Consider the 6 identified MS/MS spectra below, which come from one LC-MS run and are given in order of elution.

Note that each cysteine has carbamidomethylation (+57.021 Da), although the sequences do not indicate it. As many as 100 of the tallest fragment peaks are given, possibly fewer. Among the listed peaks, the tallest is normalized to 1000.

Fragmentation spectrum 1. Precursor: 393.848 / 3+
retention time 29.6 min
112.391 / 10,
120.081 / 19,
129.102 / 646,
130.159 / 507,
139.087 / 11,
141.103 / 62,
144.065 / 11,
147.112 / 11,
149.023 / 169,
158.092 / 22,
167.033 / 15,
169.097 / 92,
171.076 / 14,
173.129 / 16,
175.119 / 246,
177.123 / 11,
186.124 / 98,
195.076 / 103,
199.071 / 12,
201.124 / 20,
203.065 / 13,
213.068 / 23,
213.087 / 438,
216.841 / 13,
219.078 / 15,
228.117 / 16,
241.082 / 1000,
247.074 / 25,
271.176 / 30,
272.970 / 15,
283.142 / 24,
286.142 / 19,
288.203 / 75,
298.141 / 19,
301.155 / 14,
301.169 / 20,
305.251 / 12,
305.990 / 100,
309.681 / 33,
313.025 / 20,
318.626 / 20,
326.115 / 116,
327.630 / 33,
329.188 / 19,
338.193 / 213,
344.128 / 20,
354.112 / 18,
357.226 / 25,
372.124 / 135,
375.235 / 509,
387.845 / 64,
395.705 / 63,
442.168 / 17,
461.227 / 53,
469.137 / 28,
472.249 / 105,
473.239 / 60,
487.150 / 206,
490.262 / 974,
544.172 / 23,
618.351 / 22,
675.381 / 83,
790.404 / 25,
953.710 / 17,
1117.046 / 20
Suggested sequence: (+42.01)-TDMDGKDSIR [0.99]
Labelled peaks:
241.082,b2-H2O
490.262,y4
375.235,y3
175.119,y1
338.193,y6++
487.150,b4-H2O
372.124,b3-H2O
472.249,y4-H2O
186.124,int(GK)
675.381,y6
288.203,y2
387.845,precursor-H2O+++
395.705,y7++
473.239,y4-NH3
461.227,y8++
309.681,y5++
271.176,y2-NH3
357.226,y3-H2O
790.404,y7
247.074,int(DM)
544.172,b5-H2O
158.092,y1-NH3
618.351,y5
201.124,int(SI)
301.169,y5-NH3++
329.188,y6-H2O++
173.129,int(SI-CO)
219.078,int(DM-CO)
203.065,int(DS)
144.065,b1

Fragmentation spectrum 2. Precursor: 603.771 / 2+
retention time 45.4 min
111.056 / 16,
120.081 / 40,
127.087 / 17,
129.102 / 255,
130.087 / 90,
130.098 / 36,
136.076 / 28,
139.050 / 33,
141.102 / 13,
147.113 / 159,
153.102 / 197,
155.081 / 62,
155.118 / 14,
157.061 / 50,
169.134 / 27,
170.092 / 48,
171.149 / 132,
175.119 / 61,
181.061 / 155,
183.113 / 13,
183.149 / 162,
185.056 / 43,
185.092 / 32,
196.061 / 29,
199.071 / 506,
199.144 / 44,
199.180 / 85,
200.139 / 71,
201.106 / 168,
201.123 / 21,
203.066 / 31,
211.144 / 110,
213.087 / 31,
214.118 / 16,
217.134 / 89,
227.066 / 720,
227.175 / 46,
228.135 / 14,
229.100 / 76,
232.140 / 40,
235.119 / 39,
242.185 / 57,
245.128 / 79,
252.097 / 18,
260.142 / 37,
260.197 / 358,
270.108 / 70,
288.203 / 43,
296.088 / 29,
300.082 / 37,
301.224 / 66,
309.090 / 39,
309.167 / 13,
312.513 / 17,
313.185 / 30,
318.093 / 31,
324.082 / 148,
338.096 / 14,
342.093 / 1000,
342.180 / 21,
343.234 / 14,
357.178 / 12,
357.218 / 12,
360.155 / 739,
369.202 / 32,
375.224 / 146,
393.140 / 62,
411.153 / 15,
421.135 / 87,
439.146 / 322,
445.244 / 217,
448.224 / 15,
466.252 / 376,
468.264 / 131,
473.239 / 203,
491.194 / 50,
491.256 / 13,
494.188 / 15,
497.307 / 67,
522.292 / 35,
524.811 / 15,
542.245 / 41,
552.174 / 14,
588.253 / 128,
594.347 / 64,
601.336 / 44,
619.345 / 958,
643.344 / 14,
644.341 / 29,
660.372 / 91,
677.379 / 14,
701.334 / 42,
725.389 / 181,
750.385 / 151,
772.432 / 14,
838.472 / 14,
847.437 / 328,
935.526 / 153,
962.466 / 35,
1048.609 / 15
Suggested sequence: (+42.01)-SDDPMPFDIK [0.99]
Labelled peaks:
342.093,b3-H2O
619.345,y5
360.155,int(PFD)
227.066,b2-H2O
260.197,y2
847.437,y7
439.146,b4-H2O
129.102,y1-H2O
473.239,int(PFDI)
201.106,int(PM-CO)
147.113,y1
750.385,y6
375.224,y3
588.253,int(PMPFD)
130.087,y1-NH3
217.134,int(PF-CO)
245.128,int(PF)
229.100,int(PM)
242.185,y2-H2O
491.194,int(MPFD)
601.336,y5-H2O
701.334,int(PMPFDI)
120.081,immonium F
522.292,y4
962.466,y8
185.092,int(DP-CO)
213.087,int(DP)

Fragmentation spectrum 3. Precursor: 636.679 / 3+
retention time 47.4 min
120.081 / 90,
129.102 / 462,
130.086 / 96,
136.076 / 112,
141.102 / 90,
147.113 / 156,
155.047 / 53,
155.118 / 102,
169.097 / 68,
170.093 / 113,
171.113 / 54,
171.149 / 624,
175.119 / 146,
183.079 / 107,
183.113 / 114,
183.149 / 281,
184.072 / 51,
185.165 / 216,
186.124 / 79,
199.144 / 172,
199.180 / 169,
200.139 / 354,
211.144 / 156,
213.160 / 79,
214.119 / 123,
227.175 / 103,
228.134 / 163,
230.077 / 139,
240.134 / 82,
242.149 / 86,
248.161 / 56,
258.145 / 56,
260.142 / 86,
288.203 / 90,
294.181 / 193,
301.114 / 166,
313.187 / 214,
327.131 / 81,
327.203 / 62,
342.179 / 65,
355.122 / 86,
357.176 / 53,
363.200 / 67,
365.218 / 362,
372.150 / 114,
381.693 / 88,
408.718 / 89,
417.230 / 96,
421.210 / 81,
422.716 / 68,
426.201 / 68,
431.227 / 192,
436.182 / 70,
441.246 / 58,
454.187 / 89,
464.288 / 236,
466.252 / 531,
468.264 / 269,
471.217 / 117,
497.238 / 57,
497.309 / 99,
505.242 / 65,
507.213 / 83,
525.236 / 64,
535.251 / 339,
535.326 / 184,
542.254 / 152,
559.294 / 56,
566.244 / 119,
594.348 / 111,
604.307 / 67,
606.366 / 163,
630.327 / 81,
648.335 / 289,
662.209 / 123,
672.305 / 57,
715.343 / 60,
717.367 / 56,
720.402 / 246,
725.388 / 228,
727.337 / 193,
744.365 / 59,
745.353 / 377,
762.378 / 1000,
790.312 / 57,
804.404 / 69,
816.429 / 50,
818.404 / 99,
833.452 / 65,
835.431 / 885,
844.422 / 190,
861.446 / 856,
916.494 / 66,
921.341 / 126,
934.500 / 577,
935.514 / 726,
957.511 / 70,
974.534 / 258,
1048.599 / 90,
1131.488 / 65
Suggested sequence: KEYGGLNVLVN(+0.98)NAAVAFK [0.95]
Labelled peaks:
762.378,b7
835.431,y8
861.446,b8
934.500,y9
129.102,y1-H2O
745.353,b7-NH3
365.218,y3
200.139,int(LN-CO)
535.251,b5
648.335,b6
974.534,b9
720.402,y7
464.288,y4
185.165,int(VL-CO)
313.187,int(AAVA)
294.181,y2
431.227,b8++
844.422,b8-NH3
535.326,y5
301.114,int(N(+0.98)NA)
228.134,int(LN)
606.366,y6
147.113,y1
230.077,int(N(+0.98)N)
214.119,int(NV)
372.150,int(N(+0.98)NAA)
183.113,y3++
136.076,immonium Y
818.404,y8-NH3
130.086,y1-NH3
120.081,immonium F
381.693,b7++
242.149,int(AAV)
240.134,b2-H2O
421.210,b3
630.327,b6-H2O
186.124,int(NV-CO)
213.160,int(VL)
957.511,b9-NH3
422.716,b8-NH3++
833.452,a8
342.179,int(GGLN)
327.203,int(LNV)
744.365,b7-H2O
258.145,b2
171.113,int(GL)

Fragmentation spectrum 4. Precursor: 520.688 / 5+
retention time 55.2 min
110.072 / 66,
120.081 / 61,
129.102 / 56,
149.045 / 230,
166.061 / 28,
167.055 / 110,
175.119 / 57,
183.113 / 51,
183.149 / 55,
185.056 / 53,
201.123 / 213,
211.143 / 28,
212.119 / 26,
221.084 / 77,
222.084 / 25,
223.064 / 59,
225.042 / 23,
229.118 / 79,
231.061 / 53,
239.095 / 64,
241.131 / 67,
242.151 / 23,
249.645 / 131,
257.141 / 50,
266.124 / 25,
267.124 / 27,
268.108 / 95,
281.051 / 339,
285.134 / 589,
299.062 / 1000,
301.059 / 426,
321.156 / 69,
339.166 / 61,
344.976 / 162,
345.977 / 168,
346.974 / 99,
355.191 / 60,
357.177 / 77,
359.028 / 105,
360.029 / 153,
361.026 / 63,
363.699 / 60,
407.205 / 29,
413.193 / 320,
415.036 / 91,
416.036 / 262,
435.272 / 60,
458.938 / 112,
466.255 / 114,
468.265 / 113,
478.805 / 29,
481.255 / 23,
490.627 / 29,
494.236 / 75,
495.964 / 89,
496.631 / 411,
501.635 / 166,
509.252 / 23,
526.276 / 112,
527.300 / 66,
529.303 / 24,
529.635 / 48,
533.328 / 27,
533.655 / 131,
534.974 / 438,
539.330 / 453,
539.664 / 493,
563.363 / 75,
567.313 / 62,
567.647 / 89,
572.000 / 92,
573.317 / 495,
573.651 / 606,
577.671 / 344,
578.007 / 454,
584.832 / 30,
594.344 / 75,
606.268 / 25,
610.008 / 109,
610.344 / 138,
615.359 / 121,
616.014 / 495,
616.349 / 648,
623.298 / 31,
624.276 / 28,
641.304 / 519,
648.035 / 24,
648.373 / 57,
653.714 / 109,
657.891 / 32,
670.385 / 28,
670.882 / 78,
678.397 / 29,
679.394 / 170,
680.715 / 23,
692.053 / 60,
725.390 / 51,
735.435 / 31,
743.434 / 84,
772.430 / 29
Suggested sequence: FHQLDIDDLQSIRALRDFLRK [0.99]
Labelled peaks:
616.349,y15+++ iso1
285.134,b2
641.304,b5
616.014,y15+++
539.664,y13+++ iso1
578.007,y14+++ iso1
539.330,y13+++
577.671,y14+++
413.193,b3
501.635,y12+++
526.276,b4
653.714,y16+++
743.434,y12-NH3++
357.177,int(QLD)
494.236,int(HQLD)
563.363,y4
321.156,b5++
110.072,immonium H
120.081,immonium F
692.053,y17+++
129.102,y1-H2O
257.141,a2
623.298,b5-H2O
772.430,y19+++
678.397,y5
624.276,b5-NH3
267.124,b2-H2O
509.252,b4-NH3

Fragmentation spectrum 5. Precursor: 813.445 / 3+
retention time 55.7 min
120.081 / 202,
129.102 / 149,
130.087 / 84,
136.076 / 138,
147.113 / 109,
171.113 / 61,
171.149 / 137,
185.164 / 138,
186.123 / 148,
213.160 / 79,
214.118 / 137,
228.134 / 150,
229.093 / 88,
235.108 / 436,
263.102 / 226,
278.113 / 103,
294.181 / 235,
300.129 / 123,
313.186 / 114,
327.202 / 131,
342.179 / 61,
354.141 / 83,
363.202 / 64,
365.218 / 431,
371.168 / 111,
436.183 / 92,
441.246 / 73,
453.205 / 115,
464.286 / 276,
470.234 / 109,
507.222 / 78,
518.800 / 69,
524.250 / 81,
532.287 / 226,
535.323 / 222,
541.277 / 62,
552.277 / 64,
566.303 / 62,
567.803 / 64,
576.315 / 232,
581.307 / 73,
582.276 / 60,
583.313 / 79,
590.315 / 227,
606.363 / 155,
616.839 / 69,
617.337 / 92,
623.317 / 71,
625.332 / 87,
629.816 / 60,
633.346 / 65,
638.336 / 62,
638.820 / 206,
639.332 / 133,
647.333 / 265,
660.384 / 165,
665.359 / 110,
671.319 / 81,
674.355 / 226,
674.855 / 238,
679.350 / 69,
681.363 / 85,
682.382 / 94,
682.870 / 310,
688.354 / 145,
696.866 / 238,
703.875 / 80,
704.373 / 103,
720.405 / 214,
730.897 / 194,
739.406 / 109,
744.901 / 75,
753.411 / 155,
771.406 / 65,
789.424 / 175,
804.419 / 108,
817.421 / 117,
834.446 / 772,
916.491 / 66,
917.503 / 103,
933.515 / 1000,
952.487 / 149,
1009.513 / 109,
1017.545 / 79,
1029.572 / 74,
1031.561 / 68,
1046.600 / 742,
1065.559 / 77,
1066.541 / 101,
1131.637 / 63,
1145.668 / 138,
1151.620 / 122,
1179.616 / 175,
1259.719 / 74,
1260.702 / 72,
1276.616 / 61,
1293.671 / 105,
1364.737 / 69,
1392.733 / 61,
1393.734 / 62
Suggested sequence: DFLRKEYGGLNVLVNNAAVAFK [0.99]
Labelled peaks:
933.515,y9
834.446,y8
1046.600,y10
235.108,a2
365.218,y3
464.286,y4
647.333,b11++
696.866,b12++
294.181,y2
590.315,b10++
532.287,b4
263.102,b2
535.323,y5
720.405,y7
638.820,b11-NH3++
120.081,immonium F
789.424,b6
1179.616,b10
660.384,b5
753.411,b13++
606.363,y6
228.134,int(LN)
952.487,b7
129.102,y1-H2O
186.123,int(NV-CO)
688.354,b12-NH3++
136.076,immonium Y
185.164,int(VL-CO)
1145.668,y11
214.118,int(NV)
327.202,int(LNV)
300.129,int(NNA)
1151.620,a10
817.421,y8-NH3
313.186,int(AAVA)
371.168,int(NNAA)
1009.513,b8
147.113,y1
1293.671,b11
278.113,int(YGG)
1066.541,b9
229.093,int(NN)
130.087,y1-NH3
213.160,int(VL)
744.901,b13-NH3++
1259.719,y12
1029.572,y10-NH3
441.246,int(LVNN)
581.307,b10-H2O++
1364.737,a12
916.491,y9-NH3
771.406,b6-H2O
1393.734,b12 iso1
1392.733,b12
342.179,int(GGLN)
171.113,int(GL)

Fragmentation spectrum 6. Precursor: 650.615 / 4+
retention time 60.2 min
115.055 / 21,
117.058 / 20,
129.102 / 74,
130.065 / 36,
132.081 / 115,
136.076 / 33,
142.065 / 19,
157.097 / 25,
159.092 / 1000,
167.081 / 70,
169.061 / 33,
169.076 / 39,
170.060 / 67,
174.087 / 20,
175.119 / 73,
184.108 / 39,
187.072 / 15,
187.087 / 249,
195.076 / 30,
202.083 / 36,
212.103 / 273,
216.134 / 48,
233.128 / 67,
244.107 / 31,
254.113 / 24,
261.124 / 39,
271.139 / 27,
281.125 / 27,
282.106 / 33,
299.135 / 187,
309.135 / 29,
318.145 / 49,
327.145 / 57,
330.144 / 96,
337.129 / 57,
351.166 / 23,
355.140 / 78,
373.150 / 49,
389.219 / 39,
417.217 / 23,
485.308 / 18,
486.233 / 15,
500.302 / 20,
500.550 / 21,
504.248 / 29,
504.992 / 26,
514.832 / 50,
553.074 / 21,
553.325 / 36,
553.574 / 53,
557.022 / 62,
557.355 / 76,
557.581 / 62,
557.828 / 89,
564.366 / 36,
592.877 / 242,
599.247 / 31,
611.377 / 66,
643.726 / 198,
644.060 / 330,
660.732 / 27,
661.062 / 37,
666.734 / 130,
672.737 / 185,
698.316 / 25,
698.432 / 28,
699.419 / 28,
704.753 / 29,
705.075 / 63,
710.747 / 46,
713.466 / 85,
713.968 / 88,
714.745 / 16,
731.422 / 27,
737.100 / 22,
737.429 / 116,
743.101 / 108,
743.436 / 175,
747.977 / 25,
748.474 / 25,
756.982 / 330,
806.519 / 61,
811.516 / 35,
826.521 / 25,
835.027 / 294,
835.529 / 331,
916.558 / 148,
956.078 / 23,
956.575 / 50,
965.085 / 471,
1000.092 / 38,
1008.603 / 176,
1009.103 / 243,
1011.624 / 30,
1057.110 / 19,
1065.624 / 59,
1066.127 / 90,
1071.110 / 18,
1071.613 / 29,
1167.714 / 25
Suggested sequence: EGWPNSPYGVSKLGVTVLSRILAR [0.99]
Labelled peaks:
159.092,immonium W
965.085,y18++
835.529,y16++ iso1
644.060,y18+++ iso1
756.982,y14++
835.027,y16++
212.103,int(PN)
1009.103,y19++ iso1
592.877,y11++
643.726,y18+++
299.135,int(PNS)
672.737,y19+++
1008.603,y19++
743.436,y21+++ iso1
916.558,y17++
743.101,y21+++
1066.127,y20++ iso1
557.828,y21++++ iso1
713.968,y13++ iso1
713.466,y13++
355.140,b3-H2O
557.355,y16+++ iso1
129.102,int(GV-CO)
175.119,y1
233.128,int(PY-CO)
611.377,y17+++
557.022,y16+++
557.581,y21++++
806.519,y15++
1065.624,y20++
514.832,y9++
956.575,y18-NH3++
373.150,b3
318.145,int(PYG)
216.134,int(SK)
710.747,y20+++
184.108,int(PN-CO)
261.124,int(PY)
1000.092,y19-NH3++
564.366,y10++
202.083,int(NS)
811.516,y7-NH3
169.061,b2-H2O
136.076,immonium Y
244.107,int(GW)
1011.624,y9-NH3
504.248,int(PYGVS)
698.432,y6-NH3
281.125,int(PNS-H2O)
504.992,y14+++
1167.714,y11-NH3
157.097,int(GV)
748.474,y14-NH3++
826.521,y16-NH3++
747.977,y14-H2O++
956.078,y18-H2O++
174.087,int(NS-CO)
1057.110,y20-NH3++
187.072,b2

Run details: This sample is of Homo sapiens origin. Enzyme used for proteolysis: trypsin. Fragmented using HCD.